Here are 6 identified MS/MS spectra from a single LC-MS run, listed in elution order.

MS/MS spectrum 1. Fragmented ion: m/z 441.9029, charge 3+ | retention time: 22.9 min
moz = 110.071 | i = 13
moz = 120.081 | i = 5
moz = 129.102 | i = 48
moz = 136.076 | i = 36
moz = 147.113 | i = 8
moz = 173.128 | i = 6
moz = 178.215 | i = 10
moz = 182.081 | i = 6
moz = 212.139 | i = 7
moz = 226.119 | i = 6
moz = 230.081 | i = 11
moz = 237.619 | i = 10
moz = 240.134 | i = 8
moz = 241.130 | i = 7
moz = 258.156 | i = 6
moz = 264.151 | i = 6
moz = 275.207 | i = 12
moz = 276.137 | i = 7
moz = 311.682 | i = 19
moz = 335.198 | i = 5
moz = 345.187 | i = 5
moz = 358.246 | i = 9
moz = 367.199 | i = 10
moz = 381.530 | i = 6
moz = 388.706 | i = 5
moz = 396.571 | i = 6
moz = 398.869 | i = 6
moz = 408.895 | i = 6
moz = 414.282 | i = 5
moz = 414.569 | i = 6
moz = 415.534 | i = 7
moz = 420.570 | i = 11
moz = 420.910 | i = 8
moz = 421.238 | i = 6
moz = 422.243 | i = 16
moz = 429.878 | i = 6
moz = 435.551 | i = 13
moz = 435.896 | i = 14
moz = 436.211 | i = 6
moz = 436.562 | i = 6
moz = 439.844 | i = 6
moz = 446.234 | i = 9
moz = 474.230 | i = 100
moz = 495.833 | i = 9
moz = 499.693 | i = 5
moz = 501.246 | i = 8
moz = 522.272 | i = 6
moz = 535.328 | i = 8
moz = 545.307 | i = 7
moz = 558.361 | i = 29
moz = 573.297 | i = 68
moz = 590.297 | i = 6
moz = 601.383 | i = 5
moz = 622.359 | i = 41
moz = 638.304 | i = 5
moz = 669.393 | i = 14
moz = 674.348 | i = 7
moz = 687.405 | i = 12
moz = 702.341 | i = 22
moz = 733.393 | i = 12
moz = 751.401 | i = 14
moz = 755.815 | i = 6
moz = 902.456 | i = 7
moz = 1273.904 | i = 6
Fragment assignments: 147.113 = y1 +K, 275.207 = y2 +K, 422.243 = y3 +M[Oxidation], 535.328 = y4 +L, 622.359 = y5 +S, 311.682 = y5++, 751.401 = y6 +E, 258.156 = b2 +TR, 345.187 = b3 +S, 474.230 = b4 +E, 237.619 = b4++, 573.297 = b5 +V, 702.341 = b6 +E, 902.456 = b8 +SL, 129.102 = y1-H2O, 358.246 = y3-CH4SO, 558.361 = y5-CH4SO, 687.405 = y6-CH4SO, 733.393 = y6-H2O, 367.199 = y6-H2O++, 241.130 = b2-NH3, 446.234 = a4, 545.307 = a5, 674.348 = a6, 420.570 = parent-CH4SO+++, 435.896 = parent-H2O+++, 276.137 = int M[Oxidation]K
Suggested sequence: TRSEVESLM[Oxidation]KK (prob. 0.99)

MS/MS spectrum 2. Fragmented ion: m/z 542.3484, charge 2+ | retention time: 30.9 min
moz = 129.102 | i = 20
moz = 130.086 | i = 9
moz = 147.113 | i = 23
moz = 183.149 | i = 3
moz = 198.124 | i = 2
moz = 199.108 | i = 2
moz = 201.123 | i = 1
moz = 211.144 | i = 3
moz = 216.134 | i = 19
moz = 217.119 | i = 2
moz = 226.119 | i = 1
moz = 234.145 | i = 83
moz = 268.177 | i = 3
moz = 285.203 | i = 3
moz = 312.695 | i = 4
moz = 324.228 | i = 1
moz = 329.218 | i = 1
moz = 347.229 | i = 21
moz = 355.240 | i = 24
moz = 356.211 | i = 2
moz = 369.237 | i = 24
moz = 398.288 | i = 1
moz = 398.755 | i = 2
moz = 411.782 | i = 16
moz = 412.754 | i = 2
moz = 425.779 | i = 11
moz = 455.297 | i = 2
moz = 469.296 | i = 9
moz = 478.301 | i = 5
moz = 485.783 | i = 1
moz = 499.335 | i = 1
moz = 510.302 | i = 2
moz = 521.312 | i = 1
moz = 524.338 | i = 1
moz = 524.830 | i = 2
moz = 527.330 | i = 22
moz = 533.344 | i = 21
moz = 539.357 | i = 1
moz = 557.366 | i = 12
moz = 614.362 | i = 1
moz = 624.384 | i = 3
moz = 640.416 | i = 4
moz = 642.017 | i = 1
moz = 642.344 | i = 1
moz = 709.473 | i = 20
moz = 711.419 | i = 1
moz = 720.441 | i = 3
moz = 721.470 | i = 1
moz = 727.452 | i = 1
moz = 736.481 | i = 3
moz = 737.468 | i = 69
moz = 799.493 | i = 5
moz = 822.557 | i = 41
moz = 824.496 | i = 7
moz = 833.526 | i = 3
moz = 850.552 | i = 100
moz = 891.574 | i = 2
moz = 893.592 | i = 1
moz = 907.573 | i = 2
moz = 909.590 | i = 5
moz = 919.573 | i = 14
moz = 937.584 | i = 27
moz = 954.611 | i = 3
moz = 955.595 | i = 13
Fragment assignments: 147.113 = y1 +K, 234.145 = y2 +S, 347.229 = y3 +I, 557.366 = y5 +PI, 799.493 = y7 +LE, 955.595 = y8 +R, 478.301 = y8++, 285.203 = b2 +KR, 398.288 = b3 +L, 527.330 = b4 +E, 624.384 = b5 +P, 312.695 = b5++, 737.468 = b6 +I, 369.237 = b6++, 850.552 = b7 +I, 425.779 = b7++, 937.584 = b8 +S, 469.296 = b8++, 129.102 = y1-H2O, 130.086 = y1-NH3, 216.134 = y2-H2O, 217.119 = y2-NH3, 329.218 = y3-H2O, 539.357 = y5-H2O, 268.177 = b2-NH3, 510.302 = b4-NH3, 720.441 = b6-NH3, 833.526 = b7-NH3, 919.573 = b8-H2O, 499.335 = a4, 709.473 = a6, 822.557 = a7, 909.590 = a8, 533.344 = parent-H2O++, 183.149 = int PI-CO, 201.123 = int IS, 211.144 = int PI, 324.228 = int PII
Suggested sequence: KRLEPIISK (prob. 0.99)

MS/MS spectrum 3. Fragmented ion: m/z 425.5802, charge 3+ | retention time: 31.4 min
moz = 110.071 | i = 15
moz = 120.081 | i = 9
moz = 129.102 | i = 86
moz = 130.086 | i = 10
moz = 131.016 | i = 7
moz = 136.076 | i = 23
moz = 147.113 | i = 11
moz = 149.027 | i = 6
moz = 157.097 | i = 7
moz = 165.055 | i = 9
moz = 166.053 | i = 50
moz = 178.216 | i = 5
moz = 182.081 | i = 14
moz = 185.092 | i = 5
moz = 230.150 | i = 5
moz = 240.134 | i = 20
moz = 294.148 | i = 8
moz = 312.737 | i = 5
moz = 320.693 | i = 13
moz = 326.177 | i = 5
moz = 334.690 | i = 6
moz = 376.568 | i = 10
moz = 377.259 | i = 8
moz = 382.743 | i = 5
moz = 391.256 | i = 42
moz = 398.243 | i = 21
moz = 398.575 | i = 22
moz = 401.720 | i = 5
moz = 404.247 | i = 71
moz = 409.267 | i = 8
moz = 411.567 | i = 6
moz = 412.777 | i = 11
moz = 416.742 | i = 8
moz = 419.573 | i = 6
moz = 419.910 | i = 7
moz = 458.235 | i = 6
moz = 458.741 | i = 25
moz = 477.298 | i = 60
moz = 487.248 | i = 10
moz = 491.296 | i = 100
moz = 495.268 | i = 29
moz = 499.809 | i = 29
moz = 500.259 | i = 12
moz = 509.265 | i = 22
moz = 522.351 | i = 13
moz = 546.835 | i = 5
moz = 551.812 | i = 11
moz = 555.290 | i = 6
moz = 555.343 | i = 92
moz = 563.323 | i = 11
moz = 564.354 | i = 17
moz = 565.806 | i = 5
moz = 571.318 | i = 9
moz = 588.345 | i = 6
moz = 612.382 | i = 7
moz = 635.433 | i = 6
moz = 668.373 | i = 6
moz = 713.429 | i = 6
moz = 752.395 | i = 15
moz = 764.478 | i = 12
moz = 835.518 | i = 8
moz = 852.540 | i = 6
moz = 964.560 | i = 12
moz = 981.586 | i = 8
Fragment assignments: 166.053 = y1 +M[Oxidation], 294.148 = y2 +K, 391.256 = b6++, 852.540 = b7 +A, 981.586 = b8 +E, 491.296 = b8++, 555.343 = b9++ +K, 230.150 = y2-CH4SO, 409.267 = b3-NH3, 522.351 = b4-NH3, 635.433 = b5-NH3, 764.478 = b6-NH3, 382.743 = b6-NH3++, 835.518 = b7-NH3, 964.560 = b8-NH3, 546.835 = b9-NH3++, 404.247 = parent-CH4SO+++, 419.573 = parent-H2O+++, 419.910 = parent-H2O+++ iso1
Suggested sequence: RRIILEAEKM[Oxidation] (prob. 0.90)

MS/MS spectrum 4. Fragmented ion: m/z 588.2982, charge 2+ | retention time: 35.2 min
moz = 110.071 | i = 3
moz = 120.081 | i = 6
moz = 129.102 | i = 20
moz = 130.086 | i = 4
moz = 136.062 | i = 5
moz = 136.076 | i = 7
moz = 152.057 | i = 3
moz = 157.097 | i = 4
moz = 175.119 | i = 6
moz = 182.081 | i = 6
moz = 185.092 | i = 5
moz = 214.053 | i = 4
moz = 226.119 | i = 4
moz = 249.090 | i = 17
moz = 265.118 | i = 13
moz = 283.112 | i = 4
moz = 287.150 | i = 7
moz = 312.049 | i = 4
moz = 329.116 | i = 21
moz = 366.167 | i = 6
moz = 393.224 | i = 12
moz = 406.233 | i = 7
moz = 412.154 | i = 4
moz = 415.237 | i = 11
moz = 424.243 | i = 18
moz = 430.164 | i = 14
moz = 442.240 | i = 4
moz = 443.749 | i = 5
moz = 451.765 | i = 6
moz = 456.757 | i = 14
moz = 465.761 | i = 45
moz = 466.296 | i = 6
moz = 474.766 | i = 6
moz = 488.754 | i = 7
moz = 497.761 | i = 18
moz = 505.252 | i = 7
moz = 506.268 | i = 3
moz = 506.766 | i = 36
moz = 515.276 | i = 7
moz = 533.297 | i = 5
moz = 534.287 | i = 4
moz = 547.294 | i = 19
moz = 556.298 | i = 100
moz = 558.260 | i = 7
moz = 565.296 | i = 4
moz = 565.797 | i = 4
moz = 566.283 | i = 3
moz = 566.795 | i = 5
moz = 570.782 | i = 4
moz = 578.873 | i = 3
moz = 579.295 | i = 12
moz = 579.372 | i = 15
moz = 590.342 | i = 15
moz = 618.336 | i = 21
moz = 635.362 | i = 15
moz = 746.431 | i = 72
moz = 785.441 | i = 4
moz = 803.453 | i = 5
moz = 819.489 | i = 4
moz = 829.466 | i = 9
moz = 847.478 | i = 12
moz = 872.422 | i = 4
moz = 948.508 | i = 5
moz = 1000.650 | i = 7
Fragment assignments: 182.081 = y1 +Y, 329.116 = y2 +M[Oxidation], 430.164 = y3 +T, 558.260 = y4 +K, 872.422 = y7 +SNI, 505.252 = b4, 618.336 = b5 +I, 746.431 = b6 +K, 847.478 = b7 +T, 424.243 = b7++, 497.761 = b8++ +M[Oxidation], 265.118 = y2-CH4SO, 366.167 = y3-CH4SO, 412.154 = y3-H2O, 287.150 = b2-NH3, 829.466 = b7-H2O, 415.237 = b7-H2O++, 488.754 = b8-H2O++, 590.342 = a5, 819.489 = a7, 556.298 = parent-CH4SO++, 579.295 = parent-H2O++, 120.081 = F immonium, 136.076 = Y immonium
Suggested sequence: FRSNIKTM[Oxidation]Y (prob. 0.99)

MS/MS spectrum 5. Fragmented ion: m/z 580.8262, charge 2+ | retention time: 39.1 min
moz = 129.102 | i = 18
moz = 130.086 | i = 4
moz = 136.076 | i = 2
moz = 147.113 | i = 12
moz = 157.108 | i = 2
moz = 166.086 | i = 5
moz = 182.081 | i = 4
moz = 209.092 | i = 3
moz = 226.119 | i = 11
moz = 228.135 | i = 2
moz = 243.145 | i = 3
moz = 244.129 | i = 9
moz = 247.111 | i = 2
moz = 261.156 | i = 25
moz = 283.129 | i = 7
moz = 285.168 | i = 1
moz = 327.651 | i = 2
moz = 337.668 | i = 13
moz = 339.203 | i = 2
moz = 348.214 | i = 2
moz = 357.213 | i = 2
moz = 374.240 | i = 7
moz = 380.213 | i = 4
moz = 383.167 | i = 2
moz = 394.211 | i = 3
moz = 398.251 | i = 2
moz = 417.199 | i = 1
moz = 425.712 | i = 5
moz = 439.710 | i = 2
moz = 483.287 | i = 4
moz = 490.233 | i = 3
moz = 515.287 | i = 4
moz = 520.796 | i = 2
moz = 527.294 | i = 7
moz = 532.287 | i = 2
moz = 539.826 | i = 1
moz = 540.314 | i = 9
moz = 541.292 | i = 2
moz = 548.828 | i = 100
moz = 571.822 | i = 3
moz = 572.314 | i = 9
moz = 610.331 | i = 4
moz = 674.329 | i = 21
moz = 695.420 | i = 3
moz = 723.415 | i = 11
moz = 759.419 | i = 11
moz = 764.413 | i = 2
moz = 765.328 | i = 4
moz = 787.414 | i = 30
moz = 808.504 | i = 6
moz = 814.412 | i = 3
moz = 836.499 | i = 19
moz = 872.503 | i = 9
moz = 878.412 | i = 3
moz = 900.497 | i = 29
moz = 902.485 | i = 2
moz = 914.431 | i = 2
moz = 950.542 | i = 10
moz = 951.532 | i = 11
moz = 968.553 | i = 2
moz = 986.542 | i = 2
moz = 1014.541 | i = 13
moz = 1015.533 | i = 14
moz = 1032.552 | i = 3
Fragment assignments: 147.113 = y1 +K, 261.156 = y2 +N, 374.240 = y3 +L, 285.168 = b2 +RQ, 398.251 = b3 +L, 527.294 = b4 +E, 674.329 = b5 +M[Oxidation], 337.668 = b5++, 787.414 = b6 +I, 394.211 = b6++, 900.497 = b7 +L, 1014.541 = b8 +N, 129.102 = y1-H2O, 130.086 = y1-NH3, 243.145 = y2-H2O, 244.129 = y2-NH3, 357.213 = y3-NH3, 986.542 = y8-H2O, 610.331 = b5-CH4SO, 723.415 = b6-CH4SO, 836.499 = b7-CH4SO, 950.542 = b8-CH4SO, 759.419 = a6, 872.503 = a7, 548.828 = parent-CH4SO++, 571.822 = parent-H2O++, 572.314 = parent-NH3++
Suggested sequence: RQLEM[Oxidation]ILNK (prob. 0.99)

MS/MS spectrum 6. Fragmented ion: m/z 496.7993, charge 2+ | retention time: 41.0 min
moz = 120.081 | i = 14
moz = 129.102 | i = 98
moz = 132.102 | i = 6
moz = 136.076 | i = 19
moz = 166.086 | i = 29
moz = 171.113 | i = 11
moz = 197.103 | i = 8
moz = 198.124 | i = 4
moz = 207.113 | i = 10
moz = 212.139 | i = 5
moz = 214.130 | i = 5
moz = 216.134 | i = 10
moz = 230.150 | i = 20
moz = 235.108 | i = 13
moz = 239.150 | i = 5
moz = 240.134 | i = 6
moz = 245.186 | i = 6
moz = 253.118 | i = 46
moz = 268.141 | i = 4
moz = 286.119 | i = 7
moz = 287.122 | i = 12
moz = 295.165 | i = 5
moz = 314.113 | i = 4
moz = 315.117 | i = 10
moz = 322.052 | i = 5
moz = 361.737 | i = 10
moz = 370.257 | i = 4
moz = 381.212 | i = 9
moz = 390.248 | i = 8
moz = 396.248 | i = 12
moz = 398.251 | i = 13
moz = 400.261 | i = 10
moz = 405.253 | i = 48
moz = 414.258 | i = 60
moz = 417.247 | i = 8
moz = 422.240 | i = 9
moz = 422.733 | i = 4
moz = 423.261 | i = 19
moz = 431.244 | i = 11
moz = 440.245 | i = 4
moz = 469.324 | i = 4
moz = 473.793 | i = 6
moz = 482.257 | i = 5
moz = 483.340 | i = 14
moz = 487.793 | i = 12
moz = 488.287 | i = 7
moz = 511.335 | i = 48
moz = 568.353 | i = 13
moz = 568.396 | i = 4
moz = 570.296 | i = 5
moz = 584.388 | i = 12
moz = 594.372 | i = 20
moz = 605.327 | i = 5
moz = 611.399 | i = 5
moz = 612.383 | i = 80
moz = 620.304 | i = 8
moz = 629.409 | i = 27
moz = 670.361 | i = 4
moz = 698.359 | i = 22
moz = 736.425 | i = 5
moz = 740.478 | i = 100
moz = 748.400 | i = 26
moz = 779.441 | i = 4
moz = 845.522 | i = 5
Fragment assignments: 166.086 = y1 +F, 253.118 = y2 +S, 381.212 = y3 +K, 482.257 = y4 +T, 214.130 = b2 +GR, 398.251 = b4 +AI, 511.335 = b5 +I, 612.383 = b6 +T, 740.478 = b7 +K, 414.258 = b8++ +S, 235.108 = y2-H2O, 197.103 = b2-NH3, 268.141 = b3-NH3, 594.372 = b6-H2O, 361.737 = b7-H2O++, 405.253 = b8-H2O++, 370.257 = a4, 483.340 = a5, 584.388 = a6, 487.793 = parent-H2O++, 488.287 = parent-NH3++, 198.124 = int KS-H2O, 212.139 = int TK-H2O, 216.134 = int KS, 230.150 = int TK, 120.081 = F immonium
Suggested sequence: GRAIITKSF (prob. 0.99)

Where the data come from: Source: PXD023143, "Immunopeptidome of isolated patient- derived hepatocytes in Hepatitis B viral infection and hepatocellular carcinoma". The sample was prepared from Homo sapiens. Experimental condition: extract: HLA-I bound peptides (immunoprecipitation). The spectra come from peptides that were not subjected to protease digestion. Spectra were recorded on Orbitrap Fusion Lumos using HCD fragmentation.